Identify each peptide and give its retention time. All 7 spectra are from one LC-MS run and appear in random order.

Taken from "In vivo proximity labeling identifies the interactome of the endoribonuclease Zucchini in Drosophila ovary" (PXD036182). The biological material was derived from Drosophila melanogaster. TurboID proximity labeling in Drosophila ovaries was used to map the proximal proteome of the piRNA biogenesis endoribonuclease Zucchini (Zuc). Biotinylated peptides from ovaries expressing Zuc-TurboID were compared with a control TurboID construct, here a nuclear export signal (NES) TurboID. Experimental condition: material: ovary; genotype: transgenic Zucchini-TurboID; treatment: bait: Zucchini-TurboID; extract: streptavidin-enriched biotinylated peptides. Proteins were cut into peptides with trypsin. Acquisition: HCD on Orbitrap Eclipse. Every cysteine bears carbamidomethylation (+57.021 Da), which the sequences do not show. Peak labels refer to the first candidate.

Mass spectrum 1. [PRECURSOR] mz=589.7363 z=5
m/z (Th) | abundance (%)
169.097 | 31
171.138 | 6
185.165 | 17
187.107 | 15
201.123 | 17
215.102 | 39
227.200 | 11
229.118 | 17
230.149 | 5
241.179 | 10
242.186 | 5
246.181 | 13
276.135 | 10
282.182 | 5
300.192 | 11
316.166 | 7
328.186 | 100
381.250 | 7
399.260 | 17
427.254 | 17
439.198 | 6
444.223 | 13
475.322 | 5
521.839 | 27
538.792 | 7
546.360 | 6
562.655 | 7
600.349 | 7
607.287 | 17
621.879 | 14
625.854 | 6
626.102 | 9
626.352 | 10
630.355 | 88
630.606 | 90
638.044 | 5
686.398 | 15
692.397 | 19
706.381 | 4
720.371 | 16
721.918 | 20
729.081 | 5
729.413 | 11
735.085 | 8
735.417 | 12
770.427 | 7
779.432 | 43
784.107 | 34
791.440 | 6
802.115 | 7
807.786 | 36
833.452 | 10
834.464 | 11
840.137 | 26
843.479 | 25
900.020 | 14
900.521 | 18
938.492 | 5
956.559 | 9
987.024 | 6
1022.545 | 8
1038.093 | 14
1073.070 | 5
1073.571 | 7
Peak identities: [(246.181, "y2 +VK"), (475.322, "y4 +TK"), (546.360, "y5 +A"), (521.839, "y10++"), (621.879, "y12++ +AE"), (686.398, "y13++ +E"), (721.918, "y14++ +A"), (779.432, "y15++ +D"), (843.479, "y16++ +K"), (562.655, "y16+++"), (900.020, "y17++ +L"), (600.349, "y17+++"), (956.559, "y18++ +L"), (638.044, "y18+++"), (1038.093, "y19++ +Y"), (692.397, "y19+++"), (735.085, "y20+++ +Q"), (784.107, "y21+++ +F"), (807.786, "y22+++ +A"), (840.137, "y23+++ +P"), (215.102, "b2 +VD"), (328.186, "b3 +L"), (427.254, "b4 +V"), (770.427, "y15-H2O++"), (187.107, "a2"), (300.192, "a3"), (399.260, "a4"), (169.097, "PA internal"), (201.123, "DL-CO internal"), (229.118, "DL internal"), (230.149, "TK internal"), (242.186, "LK internal"), (276.135, "FQ internal"), (316.166, "PAF internal"), (381.250, "LVPA internal"), (439.198, "FQY internal"), (444.223, "PAFQ internal"), (607.287, "PAFQY internal"), (720.371, "PAFQYL internal"), (735.417, "y20+++ isotope"), (900.521, "y17++ isotope")]
Top hit: VDLVPAFQYLLKDAEAEVRAAVATKVK
How sure: confident, 99%
Runners-up: none close
RT (min): 95.0

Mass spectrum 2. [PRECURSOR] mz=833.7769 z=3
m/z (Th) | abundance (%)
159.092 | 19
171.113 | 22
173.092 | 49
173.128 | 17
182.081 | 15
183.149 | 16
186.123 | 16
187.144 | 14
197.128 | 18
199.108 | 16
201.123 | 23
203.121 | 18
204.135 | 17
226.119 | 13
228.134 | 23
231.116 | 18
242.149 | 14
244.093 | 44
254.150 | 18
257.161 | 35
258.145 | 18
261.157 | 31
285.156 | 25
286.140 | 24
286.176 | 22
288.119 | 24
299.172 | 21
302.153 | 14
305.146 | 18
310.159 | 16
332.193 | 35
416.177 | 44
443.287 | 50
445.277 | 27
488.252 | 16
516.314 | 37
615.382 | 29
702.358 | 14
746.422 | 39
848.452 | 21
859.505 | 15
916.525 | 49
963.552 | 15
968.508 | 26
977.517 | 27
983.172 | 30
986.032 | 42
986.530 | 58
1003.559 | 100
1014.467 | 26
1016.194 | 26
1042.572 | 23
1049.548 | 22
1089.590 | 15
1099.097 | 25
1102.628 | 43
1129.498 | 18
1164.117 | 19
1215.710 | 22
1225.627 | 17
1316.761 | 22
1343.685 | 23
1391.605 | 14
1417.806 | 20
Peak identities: [(204.135, "y2 +GK"), (261.157, "y3 +G"), (332.193, "y4 +A"), (445.277, "y5 +L"), (516.314, "y6 +A"), (615.382, "y7 +V"), (746.422, "y8 +M"), (859.505, "y9 +L"), (916.525, "y10 +G"), (1003.559, "y11 +S"), (1102.628, "y12 +V"), (1215.710, "y13 +L"), (1316.761, "y14 +T"), (1417.806, "y15 +T"), (986.032, "y20++"), (1042.572, "y21++ +I"), (1164.117, "y23++ +DQ"), (173.092, "b2 +TA"), (288.119, "b3 +D"), (416.177, "b4 +Q"), (186.123, "y2-H2O"), (986.530, "y11-NH3"), (977.517, "y20-NH3++"), (171.113, "GL internal"), (173.128, "IS-CO internal"), (201.123, "IS internal"), (203.121, "MV-CO internal"), (231.116, "MV internal"), (242.149, "QI internal"), (244.093, "DQ internal"), (258.145, "SGL internal"), (299.172, "LAGG internal"), (302.153, "GLM internal")]
Top hit: TADQISSLEHTTLVSGLMVALAGGK
How sure: confident, 99%
Runners-up: none close
RT (min): 75.2

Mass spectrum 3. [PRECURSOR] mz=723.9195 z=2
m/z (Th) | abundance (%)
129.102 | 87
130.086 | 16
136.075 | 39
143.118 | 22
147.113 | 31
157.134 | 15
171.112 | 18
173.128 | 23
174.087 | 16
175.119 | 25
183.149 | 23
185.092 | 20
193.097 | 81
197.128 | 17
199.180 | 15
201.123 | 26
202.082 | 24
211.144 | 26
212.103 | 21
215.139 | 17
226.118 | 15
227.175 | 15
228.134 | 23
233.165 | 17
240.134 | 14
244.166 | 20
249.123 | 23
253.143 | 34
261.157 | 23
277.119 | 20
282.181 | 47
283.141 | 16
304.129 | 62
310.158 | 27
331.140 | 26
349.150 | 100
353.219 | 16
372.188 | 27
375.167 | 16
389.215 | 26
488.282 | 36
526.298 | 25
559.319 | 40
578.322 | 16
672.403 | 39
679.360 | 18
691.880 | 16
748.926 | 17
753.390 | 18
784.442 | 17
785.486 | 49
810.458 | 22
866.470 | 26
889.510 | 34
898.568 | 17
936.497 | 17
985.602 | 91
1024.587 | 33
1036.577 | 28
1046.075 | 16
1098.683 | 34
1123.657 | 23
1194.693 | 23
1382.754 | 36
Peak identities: [(147.113, "y1 +K"), (261.157, "y2 +N"), (389.215, "y3 +Q"), (488.282, "y4 +V"), (559.319, "y5 +A"), (672.403, "y6 +L"), (785.486, "y7 +L"), (898.568, "y8 +L"), (985.602, "y9 +S"), (1098.683, "y10 +I"), (202.082, "b2 +NS"), (349.150, "b3 +F"), (129.102, "y1-H2O"), (130.086, "y1-NH3"), (372.188, "y3-NH3"), (331.140, "b3-H2O"), (174.087, "a2")]
Top hit: NSFISLLLAVQNK
How sure: confident, 99%
Runners-up: none close
RT (min): 71.8

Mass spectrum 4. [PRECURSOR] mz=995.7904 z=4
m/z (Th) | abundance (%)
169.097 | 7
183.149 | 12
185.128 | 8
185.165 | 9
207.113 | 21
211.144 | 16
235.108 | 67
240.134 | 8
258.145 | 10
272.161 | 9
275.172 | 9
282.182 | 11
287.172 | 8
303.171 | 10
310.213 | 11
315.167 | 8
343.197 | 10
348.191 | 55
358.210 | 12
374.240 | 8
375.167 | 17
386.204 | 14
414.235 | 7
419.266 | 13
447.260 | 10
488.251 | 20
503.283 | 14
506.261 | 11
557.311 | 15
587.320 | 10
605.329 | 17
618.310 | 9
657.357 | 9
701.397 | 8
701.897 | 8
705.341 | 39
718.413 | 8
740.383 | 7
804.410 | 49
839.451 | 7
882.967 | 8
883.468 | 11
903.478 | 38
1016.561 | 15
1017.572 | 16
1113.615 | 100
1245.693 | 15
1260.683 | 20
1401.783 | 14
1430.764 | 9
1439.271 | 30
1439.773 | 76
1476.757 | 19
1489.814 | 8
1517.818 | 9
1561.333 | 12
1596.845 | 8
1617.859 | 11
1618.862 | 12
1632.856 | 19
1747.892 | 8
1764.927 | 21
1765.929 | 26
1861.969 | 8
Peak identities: [(275.172, "y2 +QK"), (374.240, "y3 +V"), (503.283, "y4 +E"), (618.310, "y5 +D"), (705.341, "y6 +S"), (804.410, "y7 +V"), (903.478, "y8 +V"), (1016.561, "y9 +L"), (1113.615, "y10 +P"), (557.311, "y10++"), (1260.683, "y11 +F"), (1476.757, "y13 +SE"), (1632.856, "y15 +GV"), (1439.271, "y27++"), (235.108, "b2 +YA"), (348.191, "b3 +L"), (447.260, "b4 +V"), (605.329, "b6 +SA"), (718.413, "b7 +I"), (258.145, "y2-NH3"), (1430.764, "y27-NH3++"), (587.320, "b6-H2O"), (207.113, "a2"), (419.266, "a4"), (169.097, "PA internal"), (183.149, "PL-CO internal"), (185.128, "AL internal"), (211.144, "PL internal"), (272.161, "SAI internal"), (282.182, "PAL internal"), (310.213, "PLV internal"), (315.167, "VQS internal"), (343.197, "SAIA internal"), (358.210, "FPL internal"), (1017.572, "y9 isotope"), (1439.773, "y27++ isotope")]
Top hit: YALVSAIAASGVPALVQSKGHVIDGVSEFPLVVSDEVQK
How sure: confident, 99%
Runners-up: none close
RT (min): 68.4

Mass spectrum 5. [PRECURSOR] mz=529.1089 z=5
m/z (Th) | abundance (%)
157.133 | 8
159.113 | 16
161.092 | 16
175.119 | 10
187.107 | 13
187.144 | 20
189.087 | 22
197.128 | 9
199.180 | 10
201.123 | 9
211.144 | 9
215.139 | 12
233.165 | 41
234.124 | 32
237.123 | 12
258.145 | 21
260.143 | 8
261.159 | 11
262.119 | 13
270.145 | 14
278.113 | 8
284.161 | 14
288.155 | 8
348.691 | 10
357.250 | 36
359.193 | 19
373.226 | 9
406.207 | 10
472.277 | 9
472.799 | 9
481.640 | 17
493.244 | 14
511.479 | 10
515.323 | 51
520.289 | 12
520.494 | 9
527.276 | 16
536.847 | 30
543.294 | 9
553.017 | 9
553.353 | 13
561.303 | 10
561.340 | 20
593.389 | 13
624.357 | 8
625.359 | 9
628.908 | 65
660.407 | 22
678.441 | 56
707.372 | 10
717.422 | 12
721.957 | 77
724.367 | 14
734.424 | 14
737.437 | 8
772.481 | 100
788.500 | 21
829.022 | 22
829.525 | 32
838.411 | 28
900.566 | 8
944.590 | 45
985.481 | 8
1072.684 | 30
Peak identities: [(357.250, "y3 +PLK"), (561.340, "y5 +GF"), (660.407, "y6 +V"), (788.500, "y7 +K"), (944.590, "y9 +GV"), (472.799, "y9++"), (1072.684, "y10 +K"), (536.847, "y10++"), (593.389, "y11++ +I"), (628.908, "y12++ +A"), (678.441, "y13++ +V"), (721.957, "y14++ +S"), (481.640, "y14+++"), (772.481, "y15++ +T"), (515.323, "y15+++"), (829.022, "y16++ +L"), (553.017, "y16+++"), (260.143, "b2 +MK"), (373.226, "b3 +L"), (561.303, "b5 +ST"), (724.367, "b6 +Y"), (838.411, "b7 +N"), (985.481, "b8 +F"), (493.244, "b8++"), (543.294, "b5-H2O"), (159.113, "SV-CO internal"), (161.092, "ST-CO internal"), (187.107, "SV internal"), (187.144, "LT-CO internal"), (189.087, "ST internal"), (197.128, "LT-H2O internal"), (201.123, "LS internal"), (211.144, "PL internal"), (215.139, "LT internal"), (233.165, "FL-CO internal"), (234.124, "NF-CO internal"), (258.145, "SVA internal"), (261.159, "FL internal"), (262.119, "NF internal"), (270.145, "TSV-H2O internal"), (278.113, "YN internal"), (288.155, "TSV internal"), (359.193, "TSVA internal"), (553.353, "y16+++ isotope"), (829.525, "y16++ isotope")]
Top hit: MKLSTYNFLTSVAIKGVKVGFPLK
How sure: confident, 99%
Runners-up: none close
RT (min): 62.5

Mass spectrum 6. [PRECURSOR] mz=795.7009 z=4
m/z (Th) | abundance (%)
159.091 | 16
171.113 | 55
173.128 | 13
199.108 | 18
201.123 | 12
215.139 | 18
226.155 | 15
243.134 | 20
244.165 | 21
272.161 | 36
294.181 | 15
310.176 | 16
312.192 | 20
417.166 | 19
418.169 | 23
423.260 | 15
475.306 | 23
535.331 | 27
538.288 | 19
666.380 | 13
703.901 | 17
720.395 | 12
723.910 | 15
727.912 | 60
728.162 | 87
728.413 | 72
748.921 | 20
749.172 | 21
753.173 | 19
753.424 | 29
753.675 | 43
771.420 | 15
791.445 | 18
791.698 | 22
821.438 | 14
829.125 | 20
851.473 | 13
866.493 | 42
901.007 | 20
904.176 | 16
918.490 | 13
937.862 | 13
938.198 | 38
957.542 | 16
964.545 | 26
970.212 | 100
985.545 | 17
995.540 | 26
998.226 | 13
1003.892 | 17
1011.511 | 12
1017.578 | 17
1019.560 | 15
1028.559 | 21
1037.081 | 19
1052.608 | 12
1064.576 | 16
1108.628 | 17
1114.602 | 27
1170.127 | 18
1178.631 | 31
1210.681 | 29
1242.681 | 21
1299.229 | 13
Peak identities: [(310.176, "y2 +YK"), (423.260, "y3 +L"), (538.288, "y4 +D"), (666.380, "y5 +K"), (866.493, "y7 +SL"), (995.540, "y8 +E"), (1108.628, "y9 +L"), (985.545, "y16++"), (1114.602, "y19++ +GSN"), (1178.631, "y20++ +Q"), (1242.681, "y21++ +K"), (1299.229, "y22++ +L"), (904.176, "y23+++ +I"), (937.862, "y24+++ +T"), (970.212, "y25+++ +P"), (727.912, "y25++++"), (1003.892, "y26+++ +T"), (753.173, "y26++++"), (171.113, "b2 +GL"), (272.161, "b3 +T"), (1210.681, "b12"), (957.542, "b26+++"), (1170.127, "y20-NH3++"), (753.424, "b15-NH3++"), (244.165, "a3"), (791.445, "precursor-NH3++++"), (173.128, "SL-CO internal"), (199.108, "TP internal"), (201.123, "SL internal"), (215.139, "LT internal"), (243.134, "LE internal"), (294.181, "LTP-H2O internal"), (312.192, "LTP internal"), (728.162, "y25++++ isotope"), (728.413, "y25++++ 2nd isotope"), (791.698, "precursor-NH3++++ isotope"), (938.198, "y24+++ isotope")]
Top hit: GLTPTILKQGSNQAIRFFVLESLKDLYK
How sure: confident, 99%
Runners-up: none close
RT (min): 72.9

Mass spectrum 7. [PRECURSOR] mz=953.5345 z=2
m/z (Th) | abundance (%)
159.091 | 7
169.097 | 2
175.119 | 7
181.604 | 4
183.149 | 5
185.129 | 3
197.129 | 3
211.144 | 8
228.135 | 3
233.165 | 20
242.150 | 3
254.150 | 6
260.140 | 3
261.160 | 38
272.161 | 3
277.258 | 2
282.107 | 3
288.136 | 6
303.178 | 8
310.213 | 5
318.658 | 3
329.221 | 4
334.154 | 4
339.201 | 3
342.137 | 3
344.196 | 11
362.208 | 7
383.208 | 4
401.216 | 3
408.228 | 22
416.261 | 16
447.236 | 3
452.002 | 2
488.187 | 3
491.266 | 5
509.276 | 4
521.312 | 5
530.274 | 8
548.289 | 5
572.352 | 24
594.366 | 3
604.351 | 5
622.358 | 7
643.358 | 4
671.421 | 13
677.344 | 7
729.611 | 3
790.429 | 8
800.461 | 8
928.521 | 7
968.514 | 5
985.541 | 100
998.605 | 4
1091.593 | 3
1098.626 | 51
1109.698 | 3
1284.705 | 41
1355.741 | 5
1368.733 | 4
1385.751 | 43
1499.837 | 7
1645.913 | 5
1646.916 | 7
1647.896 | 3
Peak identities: [(175.119, "y1 +R"), (303.178, "y2 +Q"), (416.261, "y3 +I"), (572.352, "y5 +GV"), (671.421, "y6 +V"), (800.461, "y7 +E"), (928.521, "y8 +Q"), (985.541, "y9 +G"), (1098.626, "y10 +I"), (1284.705, "y11 +W"), (1385.751, "y12 +T"), (1645.913, "y14 +FL"), (261.160, "b2 +FI"), (408.228, "b3 +F"), (521.312, "b4 +L"), (622.358, "b5 +T"), (968.514, "y9-NH3"), (1368.733, "y12-NH3"), (604.351, "b5-H2O"), (790.429, "b6-H2O"), (233.165, "a2"), (594.366, "a5"), (242.150, "IQ internal"), (260.140, "TW-CO internal"), (288.136, "TW internal"), (344.196, "FLT-H2O internal"), (362.208, "FLT internal"), (383.208, "LTW-H2O internal"), (401.216, "LTW internal"), (548.289, "FLTW internal"), (159.091, "immonium W"), (1646.916, "y14 isotope")]
Top hit: FIFLTWIGQEVGVIQR
How sure: confident, 99%
Runners-up: none close
RT (min): 87.0